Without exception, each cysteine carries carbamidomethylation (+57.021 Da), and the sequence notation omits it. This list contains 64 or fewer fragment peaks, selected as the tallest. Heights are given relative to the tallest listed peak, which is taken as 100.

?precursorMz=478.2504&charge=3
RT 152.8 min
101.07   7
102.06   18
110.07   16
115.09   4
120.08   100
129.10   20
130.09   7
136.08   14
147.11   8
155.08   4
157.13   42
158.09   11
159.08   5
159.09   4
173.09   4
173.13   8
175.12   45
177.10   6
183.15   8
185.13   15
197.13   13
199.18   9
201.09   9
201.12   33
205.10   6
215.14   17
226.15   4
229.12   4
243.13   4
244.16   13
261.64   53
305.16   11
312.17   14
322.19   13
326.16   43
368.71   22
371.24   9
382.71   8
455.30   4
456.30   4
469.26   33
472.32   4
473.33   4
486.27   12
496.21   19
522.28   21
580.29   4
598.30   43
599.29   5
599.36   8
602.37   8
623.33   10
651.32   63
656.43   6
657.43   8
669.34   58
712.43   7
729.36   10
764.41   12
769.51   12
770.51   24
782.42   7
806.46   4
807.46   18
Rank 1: HRLDEIAEFFR, 0.99
Modified residues: none | Formula: C65H97N19O18 | Precursor mass error: +2.4 ppm | Share of listed intensity explained: 67% | Observed mass: 1431.729 Da | Residues the ladder does not order: H1-D4
Annotation: 175.12: y_1+ | 322.19: y_2+ | 469.26: y_3+ | 598.30: y_4+ | 669.34: y_5+ | 782.42: y_6+ | 522.28: b_4+ | 261.64: b_4++ | 651.32: b_5+ | 326.16: b_5++ | 764.41: b_6+ | 382.71: b_6++ | 158.09: y_1-NH3+ | 305.16: y_2-NH3+ | 580.29: y_4-H2O+ | 623.33: a_5+ | 157.13: IA-CO internal | 173.09: AE-CO internal | 185.13: IA internal | 201.09: AE internal | 201.12: LD-CO internal | 215.14: EI-CO internal | 229.12: LD internal | 243.13: EI internal | 102.06: imm(E) | 110.07: imm(H) | 120.08: imm(F)

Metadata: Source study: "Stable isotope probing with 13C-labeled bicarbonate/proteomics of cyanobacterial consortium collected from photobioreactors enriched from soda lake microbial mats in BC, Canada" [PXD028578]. The sample: organism: cyanobacterial consortium (Candidatus Phormidium alkaliphilum with heterotrophic bacteria); material: cell pellet; treatment: 13C-bicarbonate (2% 13C); setting: stirred photobioreactor, 16:8 h light:dark. Digestion protease: trypsin. Spectra from Q Exactive, fragmentation method HCD.